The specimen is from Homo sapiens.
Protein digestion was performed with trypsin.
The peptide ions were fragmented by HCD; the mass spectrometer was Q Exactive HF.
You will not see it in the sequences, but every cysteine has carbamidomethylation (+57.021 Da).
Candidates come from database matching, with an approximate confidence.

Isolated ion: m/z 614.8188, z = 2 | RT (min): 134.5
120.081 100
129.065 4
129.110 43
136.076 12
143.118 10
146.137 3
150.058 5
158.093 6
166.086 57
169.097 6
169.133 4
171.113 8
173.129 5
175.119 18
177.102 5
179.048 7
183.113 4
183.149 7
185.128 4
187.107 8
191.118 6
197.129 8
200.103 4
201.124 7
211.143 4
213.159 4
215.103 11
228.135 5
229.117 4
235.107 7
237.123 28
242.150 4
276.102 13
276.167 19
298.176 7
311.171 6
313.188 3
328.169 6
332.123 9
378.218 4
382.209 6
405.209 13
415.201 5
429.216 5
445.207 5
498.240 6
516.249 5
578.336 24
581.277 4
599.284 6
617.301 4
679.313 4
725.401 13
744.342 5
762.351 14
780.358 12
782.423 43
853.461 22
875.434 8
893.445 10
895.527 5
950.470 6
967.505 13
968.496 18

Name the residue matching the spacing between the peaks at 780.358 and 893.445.
The separation is 113.087, consistent with leucine or isoleucine (L/I) at residue mass 113.084.

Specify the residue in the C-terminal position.
Residue: phenylalanine (F).

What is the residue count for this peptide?
11 amino acid residues.

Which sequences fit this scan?
TPVMSTYLVAF
Probability: 0.99

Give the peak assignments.
F immonium	120.081
Y immonium	136.076
y1	166.086
internal PV-CO	169.133
a2	171.113
internal PV	197.129
internal LV	213.159
y2	237.123
b3	298.176
internal PVM	328.169
internal PVMS	415.201
b4	429.216
b5-H2O	498.240
b5	516.249
b6-H2O	599.284
b6	617.301
internal PVMSTY	679.313
b7-H2O	762.351
b7	780.358
b8-H2O	875.434
b8	893.445

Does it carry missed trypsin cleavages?
Missed cleavages: none.

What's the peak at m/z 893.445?
What appears at m/z 893.445 is b8, namely the first 8 residues (TPVMSTYL), charge 1+.